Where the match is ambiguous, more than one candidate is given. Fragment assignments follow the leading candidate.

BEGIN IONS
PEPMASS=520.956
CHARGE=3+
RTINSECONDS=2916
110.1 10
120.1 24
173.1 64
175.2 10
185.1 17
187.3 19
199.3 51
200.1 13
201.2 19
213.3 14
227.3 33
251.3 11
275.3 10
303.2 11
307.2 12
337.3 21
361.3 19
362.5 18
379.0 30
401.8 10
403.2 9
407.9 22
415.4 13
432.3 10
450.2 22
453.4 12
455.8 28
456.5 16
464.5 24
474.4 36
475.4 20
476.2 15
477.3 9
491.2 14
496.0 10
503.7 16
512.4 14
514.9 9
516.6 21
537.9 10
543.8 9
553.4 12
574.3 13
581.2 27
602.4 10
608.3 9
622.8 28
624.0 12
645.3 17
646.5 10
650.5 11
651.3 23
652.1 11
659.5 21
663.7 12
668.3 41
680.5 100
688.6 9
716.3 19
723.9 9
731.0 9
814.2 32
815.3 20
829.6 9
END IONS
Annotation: {"y3 +GVK": 303.2, "y4 +E": 432.3, "y6 +GI": 602.4, "y7 +G": 659.5, "y8^2 +P": 379.0, "y10^2 +PG": 455.8, "y11^2 +I": 512.4, "y14^2 +AQH": 680.5, "b2 +SL": 201.2, "a2": 173.1, "precursor-18^3": 514.9, "imm H": 110.1}
Putative peptide: SLAQHIPGPGGIEGVK picked at isotope +1
Match confidence: about even, 50%
Close rivals: SLAQ[Deamidated]HIPGPGGIEGVK [less likely, 35%]; other [less likely, 15%]

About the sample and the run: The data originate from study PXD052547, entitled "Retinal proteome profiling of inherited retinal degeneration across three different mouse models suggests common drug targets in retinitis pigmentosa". Source species: Mus musculus. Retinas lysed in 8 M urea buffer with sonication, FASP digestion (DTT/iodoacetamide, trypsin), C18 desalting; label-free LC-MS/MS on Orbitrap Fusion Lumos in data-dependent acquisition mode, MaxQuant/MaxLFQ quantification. Sample details: material: retina; genotype: RhoP23H/WT heterozygous; health: retinitis pigmentosa model (autosomal dominant). enzyme=trypsin. The spectra come from Orbitrap Fusion Lumos, and fragmentation was by HCD. Fragment masses are of low resolution, good to about 0.5 m/z.